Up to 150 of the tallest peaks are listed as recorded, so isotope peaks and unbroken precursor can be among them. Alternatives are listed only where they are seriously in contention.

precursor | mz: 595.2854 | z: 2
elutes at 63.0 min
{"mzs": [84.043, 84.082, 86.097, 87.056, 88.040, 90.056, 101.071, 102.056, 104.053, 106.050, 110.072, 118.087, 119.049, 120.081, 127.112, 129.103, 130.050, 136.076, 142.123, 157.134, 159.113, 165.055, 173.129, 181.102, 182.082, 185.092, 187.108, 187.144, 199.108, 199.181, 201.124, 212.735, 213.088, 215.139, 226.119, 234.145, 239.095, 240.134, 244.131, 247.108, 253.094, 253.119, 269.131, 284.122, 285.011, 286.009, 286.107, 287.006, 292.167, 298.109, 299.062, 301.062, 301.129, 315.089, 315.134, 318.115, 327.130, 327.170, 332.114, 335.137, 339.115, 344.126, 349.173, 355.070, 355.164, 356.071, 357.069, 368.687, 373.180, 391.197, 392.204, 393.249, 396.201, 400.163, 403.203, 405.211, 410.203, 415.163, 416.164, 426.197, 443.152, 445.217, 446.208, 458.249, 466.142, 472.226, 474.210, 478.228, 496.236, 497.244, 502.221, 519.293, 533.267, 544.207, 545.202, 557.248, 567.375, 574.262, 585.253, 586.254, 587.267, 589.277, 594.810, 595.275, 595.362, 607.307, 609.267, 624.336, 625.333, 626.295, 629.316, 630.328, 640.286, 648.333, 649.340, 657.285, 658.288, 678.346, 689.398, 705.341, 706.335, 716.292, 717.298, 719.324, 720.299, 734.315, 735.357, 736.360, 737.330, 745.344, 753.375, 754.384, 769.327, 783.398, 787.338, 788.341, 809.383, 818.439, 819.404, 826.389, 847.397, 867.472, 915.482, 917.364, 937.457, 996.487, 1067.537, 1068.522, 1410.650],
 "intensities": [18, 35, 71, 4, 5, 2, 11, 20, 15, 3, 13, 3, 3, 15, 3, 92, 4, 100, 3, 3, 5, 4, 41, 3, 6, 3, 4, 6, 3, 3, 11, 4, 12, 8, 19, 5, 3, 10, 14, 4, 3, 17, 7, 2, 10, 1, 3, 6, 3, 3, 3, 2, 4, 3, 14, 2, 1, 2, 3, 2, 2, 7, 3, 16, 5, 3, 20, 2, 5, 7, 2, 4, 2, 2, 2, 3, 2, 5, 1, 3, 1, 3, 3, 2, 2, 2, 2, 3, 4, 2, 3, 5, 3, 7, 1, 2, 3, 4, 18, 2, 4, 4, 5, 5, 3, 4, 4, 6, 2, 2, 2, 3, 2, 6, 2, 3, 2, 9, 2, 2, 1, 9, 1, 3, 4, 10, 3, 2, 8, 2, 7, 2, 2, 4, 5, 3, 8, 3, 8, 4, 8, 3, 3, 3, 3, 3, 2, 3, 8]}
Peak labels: {"90.056": "y1", "253.119": "y2", "826.389": "y7", "201.124": "b2", "607.307": "b5", "678.346": "b6", "809.383": "b7", "937.457": "b8", "173.129": "a2", "318.115": "internal DAM", "446.208": "internal KDAM", "478.228": "internal YKDA", "84.043": "immonium Q-17", "84.082": "immonium K-17", "86.097": "immonium L/I", "88.040": "immonium D", "101.071": "immonium Q", "104.053": "immonium M", "136.076": "immonium Y"}
Best candidate: SLYKDAMQYA
Estimated probability: 95%
Could also be: none in contention
Mods: none
Theoretical neutral mass: 1188.5485 Da
Error: +6.5 ppm
Intensity explained: 34%
Cleavages seen: 7 of 9
Source protein: Clathrin heavy chain 1 (CLTC, Q00610)
Organism: Homo sapiens
Order not shown by the fragments: S1-L2, K4-D5

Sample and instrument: The sample analysed here came from Homo sapiens. No protease step here; the peptides were measured undigested. Measured on orbitrap.